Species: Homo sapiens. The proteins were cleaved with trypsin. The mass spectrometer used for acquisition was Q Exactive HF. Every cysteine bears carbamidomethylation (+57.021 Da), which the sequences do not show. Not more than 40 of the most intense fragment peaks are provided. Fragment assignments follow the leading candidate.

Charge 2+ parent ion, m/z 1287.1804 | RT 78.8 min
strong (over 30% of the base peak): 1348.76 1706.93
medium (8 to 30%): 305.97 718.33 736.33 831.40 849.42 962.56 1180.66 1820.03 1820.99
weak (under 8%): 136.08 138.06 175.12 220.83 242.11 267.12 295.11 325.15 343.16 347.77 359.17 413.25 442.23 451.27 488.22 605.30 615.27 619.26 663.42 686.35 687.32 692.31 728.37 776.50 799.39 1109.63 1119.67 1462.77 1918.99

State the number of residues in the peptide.
23 amino acid residues.

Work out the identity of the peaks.
* 175.12 = y1
* 451.27 = y3
* 663.42 = y5
* 776.50 = y6
* 962.56 = y8
* 1109.63 = y9
* 1180.66 = y10
* 1348.76 = y12
* 1706.93 = y15
* 1820.03 = y16
* 295.11 = b2
* 736.33 = b7-H2O
* 849.42 = b8-H2O
* 267.12 = a2
* 359.17 = PFN internal
* 136.08 = Y immonium

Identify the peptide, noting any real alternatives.
1) YMTGTTVLPFNPAAFGEIVLYLR, 99%

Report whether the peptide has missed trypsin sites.
Missed sites: 0.

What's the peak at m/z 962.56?
The m/z 962.56 peak is y8, meaning the last 8 residues (GEIVLYLR), charge 1+.

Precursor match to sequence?
Calculated m/z 1287.1773 implies an error of +2.4 ppm.

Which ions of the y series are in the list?
y1, y3, y5, y6, y8, y9, y10, y12, y15 and y16.